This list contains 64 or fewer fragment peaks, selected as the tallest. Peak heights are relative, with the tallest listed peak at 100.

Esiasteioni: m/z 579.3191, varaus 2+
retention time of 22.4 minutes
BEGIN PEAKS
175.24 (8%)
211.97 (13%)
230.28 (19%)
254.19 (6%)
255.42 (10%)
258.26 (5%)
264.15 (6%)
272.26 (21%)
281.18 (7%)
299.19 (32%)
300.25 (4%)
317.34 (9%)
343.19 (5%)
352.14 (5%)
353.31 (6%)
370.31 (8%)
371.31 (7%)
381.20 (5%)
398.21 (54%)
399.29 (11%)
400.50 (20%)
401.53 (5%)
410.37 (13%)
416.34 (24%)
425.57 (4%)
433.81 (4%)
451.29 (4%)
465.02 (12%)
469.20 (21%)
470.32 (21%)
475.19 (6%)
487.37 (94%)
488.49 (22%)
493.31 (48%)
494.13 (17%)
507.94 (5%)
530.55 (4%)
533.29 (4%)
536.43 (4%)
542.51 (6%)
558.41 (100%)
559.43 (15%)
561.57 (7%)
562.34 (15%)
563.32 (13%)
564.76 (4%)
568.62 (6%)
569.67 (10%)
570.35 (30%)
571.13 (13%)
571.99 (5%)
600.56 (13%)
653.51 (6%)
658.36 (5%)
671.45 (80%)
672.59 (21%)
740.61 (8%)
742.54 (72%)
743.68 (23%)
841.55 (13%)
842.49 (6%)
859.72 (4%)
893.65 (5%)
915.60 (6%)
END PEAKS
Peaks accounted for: 175.24 -> y1 +R, 272.26 -> y2 +P, 400.50 -> y3 +K, 558.41 -> y5 +AS, 742.54 -> y7 +AI, 841.55 -> y8 +V, 465.02 -> y9 2+ +S, 493.31 -> y10 2+ +G, 230.28 -> b2 +[Carbamidomethyl]-DG, 317.34 -> b3 +S, 416.34 -> b4 +V, 600.56 -> b6 +AI, 254.19 -> y2-H2O, 211.97 -> b2-H2O, 299.19 -> b3-H2O, 398.21 -> b4-H2O, 469.20 -> b5-H2O, 487.37 -> y4 or b5, 671.45 -> y6 or b7, 570.35 -> precursor-H2O 2+, 399.29 -> b4-H2O iso1, 401.53 -> y3 iso1, 559.43 -> y5 iso1, 743.68 -> y7 iso1, 842.49 -> y8 iso1
Possible identities:
  [Carbamidomethyl]-DGSVAIASKPR (85%)
  D[Carbamidomethyl]GSVAIASKPR (5%)
Localization is not certain.
Mods: carbamidomethylation on the N-terminus
Chemical formula: C48H84N16O17
Error: +3.1 ppm
From protein: Succinyl-CoA:3-ketoacid coenzyme A transferase 1, mitochondrial (Oxct1, Q9D0K2)
Location: 177-187
Organism: Mus musculus

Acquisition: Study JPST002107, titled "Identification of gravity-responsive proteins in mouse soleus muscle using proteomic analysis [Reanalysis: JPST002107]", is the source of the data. The analysed material came from Mus musculus. Proteomic study of mouse soleus muscle under altered gravity (spaceflight, hypergravity and hindlimb unloading) to find gravity-responsive proteins linked to muscle and bone loss. Muscles from male C57BL/6J mice were analysed against matched controls, and soluble and insoluble protein fractions appear to have been measured separately. Experimental condition: strain: C57BL/6J; material: soleus muscle; treatment: spaceflight. The peptides come from proteins digested with trypsin. Data were collected on LTQ Orbitrap Elite. Fragments were measured at unit resolution, so match them within 0.5 m/z.